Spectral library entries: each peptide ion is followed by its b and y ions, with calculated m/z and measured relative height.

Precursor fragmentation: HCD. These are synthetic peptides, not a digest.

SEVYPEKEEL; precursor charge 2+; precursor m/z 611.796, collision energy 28
[
> m/z 132.102 intensity 6.0 annotation y1+
> m/z 217.082 intensity 76.0 annotation b2+
> m/z 316.150 intensity 54.0 annotation b3+
> m/z 372.692 intensity 10.0 annotation y6++
> m/z 454.224 intensity 6.0 annotation y7++
> m/z 479.214 intensity 5.0 annotation b4+
> m/z 518.282 intensity 11.0 annotation y4+
> m/z 647.325 intensity 6.0 annotation y5+
> m/z 744.377 intensity 100.0 annotation y6+
> m/z 907.441 intensity 47.0 annotation y7+
> m/z 962.447 intensity 5.0 annotation b8+
> m/z 1006.509 intensity 12.0 annotation y8+
> m/z 1091.489 intensity 8.0 annotation b9+
]

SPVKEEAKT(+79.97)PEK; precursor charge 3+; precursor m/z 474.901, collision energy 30
[
> m/z 147.113 intensity 80.8 annotation y1+
> m/z 185.092 intensity 51.1 annotation b2+
> m/z 284.160 intensity 14.9 annotation b3+
> m/z 373.208 intensity 100.0 annotation y3+
> m/z 377.181 intensity 36.2 annotation y6++
> m/z 435.240 intensity 17.0 annotation b8++
> m/z 570.271 intensity 36.2 annotation y9++
> m/z 619.805 intensity 61.7 annotation y10++
> m/z 638.795 intensity 25.5 annotation b11++
> m/z 668.331 intensity 36.2 annotation y11++
> m/z 670.341 intensity 42.5 annotation b6+
> m/z 682.317 intensity 23.4 annotation y5+
> m/z 741.378 intensity 40.4 annotation b7+
> m/z 869.473 intensity 42.5 annotation b8+
]

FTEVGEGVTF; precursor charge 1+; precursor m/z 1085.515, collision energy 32
[
> m/z 166.086 intensity 5.8 annotation y1+
> m/z 249.123 intensity 55.8 annotation b2+
> m/z 267.134 intensity 65.1 annotation y2+
> m/z 378.166 intensity 100.0 annotation b3+
> m/z 423.224 intensity 3.5 annotation y4+
> m/z 477.234 intensity 29.1 annotation b4+
> m/z 534.256 intensity 27.9 annotation b5+
> m/z 552.266 intensity 4.7 annotation y5+
> m/z 609.288 intensity 12.8 annotation y6+
> m/z 663.298 intensity 12.8 annotation b6+
> m/z 708.356 intensity 9.3 annotation y7+
> m/z 720.320 intensity 36.0 annotation b7+
> m/z 819.388 intensity 17.4 annotation b8+
> m/z 920.436 intensity 5.8 annotation b9+
]

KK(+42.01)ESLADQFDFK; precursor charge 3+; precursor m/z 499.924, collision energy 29
[
> m/z 147.113 intensity 15.0 annotation y1+
> m/z 258.145 intensity 5.0 annotation b4++
> m/z 294.181 intensity 51.0 annotation y2+
> m/z 299.208 intensity 7.0 annotation b2+
> m/z 314.687 intensity 3.0 annotation b5++
> m/z 342.671 intensity 2.0 annotation y5++
> m/z 350.205 intensity 3.0 annotation b6++
> m/z 400.185 intensity 3.0 annotation y6++
> m/z 407.719 intensity 5.0 annotation b7++
> m/z 409.208 intensity 24.0 annotation y3+
> m/z 428.250 intensity 11.0 annotation b3+
> m/z 435.703 intensity 1.0 annotation y7++
> m/z 515.282 intensity 63.0 annotation b4+
> m/z 556.277 intensity 49.0 annotation y4+
> m/z 628.366 intensity 100.0 annotation b5+
> m/z 684.335 intensity 30.0 annotation y5+
> m/z 685.335 intensity 6.0 annotation y11++
> m/z 699.404 intensity 25.0 annotation b6+
> m/z 799.362 intensity 65.0 annotation y6+
> m/z 814.430 intensity 12.0 annotation b7+
> m/z 870.399 intensity 37.0 annotation y7+
> m/z 942.489 intensity 4.0 annotation b8+
]

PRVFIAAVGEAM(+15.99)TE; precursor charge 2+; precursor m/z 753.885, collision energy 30
[
> m/z 148.060 intensity 22.0 annotation y1+
> m/z 249.108 intensity 56.0 annotation y2+
> m/z 254.161 intensity 2.0 annotation b2+
> m/z 353.230 intensity 5.0 annotation b3+
> m/z 378.232 intensity 5.0 annotation b7++
> m/z 396.144 intensity 31.0 annotation y3+
> m/z 427.766 intensity 6.0 annotation b8++
> m/z 456.277 intensity 7.0 annotation b9++
> m/z 467.181 intensity 12.0 annotation y4+
> m/z 500.298 intensity 5.0 annotation b4+
> m/z 520.798 intensity 37.0 annotation b10++
> m/z 556.317 intensity 25.0 annotation b11++
> m/z 596.223 intensity 2.0 annotation y5+
> m/z 613.382 intensity 24.0 annotation b5+
> m/z 629.834 intensity 11.0 annotation b12++
> m/z 653.245 intensity 11.0 annotation y6+
> m/z 680.358 intensity 7.0 annotation b13++
> m/z 684.419 intensity 27.0 annotation b6+
> m/z 752.313 intensity 10.0 annotation y7+
> m/z 755.456 intensity 54.0 annotation b7+
> m/z 823.350 intensity 3.0 annotation y8+
> m/z 854.525 intensity 100.0 annotation b8+
> m/z 894.387 intensity 2.0 annotation y9+
> m/z 911.546 intensity 22.0 annotation b9+
> m/z 1040.589 intensity 65.0 annotation b10+
> m/z 1111.626 intensity 54.0 annotation b11+
> m/z 1258.661 intensity 27.0 annotation b12+
]

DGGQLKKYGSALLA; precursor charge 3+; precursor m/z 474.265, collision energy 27
[
> m/z 173.056 intensity 6.0 annotation b2+
> m/z 203.139 intensity 34.0 annotation y2+
> m/z 230.077 intensity 6.0 annotation b3+
> m/z 358.136 intensity 25.0 annotation b4+
> m/z 471.220 intensity 18.0 annotation b5+
> m/z 517.767 intensity 5.0 annotation b10++
> m/z 553.285 intensity 35.0 annotation b11++
> m/z 609.828 intensity 100.0 annotation b12++
> m/z 653.380 intensity 7.0 annotation y13++
> m/z 666.370 intensity 20.0 annotation b13++
> m/z 727.410 intensity 5.0 annotation b7+
> m/z 890.473 intensity 4.0 annotation b8+
> m/z 947.495 intensity 4.0 annotation b9+
> m/z 1034.526 intensity 2.0 annotation b10+
> m/z 1105.564 intensity 2.0 annotation b11+
]

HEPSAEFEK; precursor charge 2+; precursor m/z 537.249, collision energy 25
[
> m/z 147.113 intensity 4.0 annotation y1+
> m/z 267.109 intensity 73.0 annotation b2+
> m/z 276.155 intensity 2.0 annotation y2+
> m/z 423.224 intensity 4.0 annotation y3+
> m/z 552.266 intensity 2.0 annotation y4+
> m/z 651.273 intensity 4.0 annotation b6+
> m/z 710.336 intensity 1.0 annotation y6+
> m/z 798.342 intensity 4.0 annotation b7+
> m/z 807.388 intensity 100.0 annotation y7+
> m/z 927.384 intensity 7.0 annotation b8+
> m/z 936.431 intensity 12.0 annotation y8+
]

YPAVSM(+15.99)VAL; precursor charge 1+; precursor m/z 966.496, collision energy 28
[
> m/z 261.123 intensity 14.0 annotation b2+
> m/z 302.207 intensity 4.0 annotation y3+
> m/z 332.160 intensity 48.0 annotation b3+
> m/z 431.229 intensity 57.0 annotation b4+
> m/z 449.243 intensity 7.0 annotation y4+
> m/z 518.261 intensity 24.0 annotation b5+
> m/z 536.275 intensity 12.0 annotation y5+
> m/z 635.343 intensity 7.0 annotation y6+
> m/z 665.296 intensity 55.0 annotation b6+
> m/z 764.365 intensity 100.0 annotation b7+
> m/z 803.433 intensity 20.0 annotation y8+
> m/z 835.402 intensity 59.0 annotation b8+
]

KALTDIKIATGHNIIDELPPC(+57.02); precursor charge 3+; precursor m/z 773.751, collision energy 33
[
> m/z 179.048 intensity 21.0 annotation y1+
> m/z 200.139 intensity 2.0 annotation b2+
> m/z 276.101 intensity 59.0 annotation y2+
> m/z 313.223 intensity 3.0 annotation b3+
> m/z 373.154 intensity 100.0 annotation y3+
> m/z 414.271 intensity 2.0 annotation b4+
> m/z 529.298 intensity 5.0 annotation b5+
> m/z 625.367 intensity 3.0 annotation b12++
> m/z 642.382 intensity 4.0 annotation b6+
> m/z 682.388 intensity 12.0 annotation b13++
> m/z 738.930 intensity 11.0 annotation b14++
> m/z 770.477 intensity 1.0 annotation b7+
> m/z 795.472 intensity 4.0 annotation b15++
> m/z 852.986 intensity 9.0 annotation b16++
> m/z 883.561 intensity 1.0 annotation b8+
> m/z 917.507 intensity 12.0 annotation b17++
> m/z 974.049 intensity 5.0 annotation b18++
]

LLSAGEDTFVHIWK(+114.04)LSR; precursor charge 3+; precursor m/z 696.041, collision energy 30
[
> m/z 175.119 intensity 3.0 annotation y1+
> m/z 227.175 intensity 22.0 annotation b2+
> m/z 262.151 intensity 2.0 annotation y2+
> m/z 314.207 intensity 4.0 annotation b3+
> m/z 375.235 intensity 3.0 annotation y3+
> m/z 527.301 intensity 4.0 annotation y7++
> m/z 576.835 intensity 2.0 annotation y8++
> m/z 617.373 intensity 5.0 annotation y4+
> m/z 650.370 intensity 3.0 annotation y9++
> m/z 700.893 intensity 9.0 annotation y10++
> m/z 758.407 intensity 10.0 annotation y11++
> m/z 803.452 intensity 16.0 annotation y5+
> m/z 822.928 intensity 6.0 annotation y12++
> m/z 851.439 intensity 32.0 annotation y13++
> m/z 886.958 intensity 18.0 annotation y14++
> m/z 916.536 intensity 10.0 annotation y6+
> m/z 930.474 intensity 100.0 annotation y15++
> m/z 987.016 intensity 9.0 annotation y16++
> m/z 1053.595 intensity 20.0 annotation y7+
> m/z 1152.664 intensity 6.0 annotation y8+
> m/z 1299.732 intensity 2.0 annotation y9+
]

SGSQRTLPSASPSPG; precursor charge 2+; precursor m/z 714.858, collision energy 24
[
> m/z 173.092 intensity 100.0 annotation y2+
> m/z 260.124 intensity 5.0 annotation y3+
> m/z 357.177 intensity 48.0 annotation y4+
> m/z 444.209 intensity 21.0 annotation y5+
> m/z 493.257 intensity 2.0 annotation b10++
> m/z 515.246 intensity 2.0 annotation y6+
> m/z 516.253 intensity 3.0 annotation b5+
> m/z 536.773 intensity 8.0 annotation b11++
> m/z 585.299 intensity 7.0 annotation b12++
> m/z 602.278 intensity 1.0 annotation y7+
> m/z 617.300 intensity 2.0 annotation b6+
> m/z 628.815 intensity 19.0 annotation b13++
> m/z 677.341 intensity 2.0 annotation b14++
> m/z 699.331 intensity 31.0 annotation y8+
> m/z 730.384 intensity 40.0 annotation b7+
> m/z 812.415 intensity 1.0 annotation y9+
> m/z 827.437 intensity 2.0 annotation b8+
> m/z 914.469 intensity 4.0 annotation b9+
> m/z 985.506 intensity 21.0 annotation b10+
> m/z 1072.538 intensity 54.0 annotation b11+
> m/z 1256.623 intensity 43.0 annotation b13+
]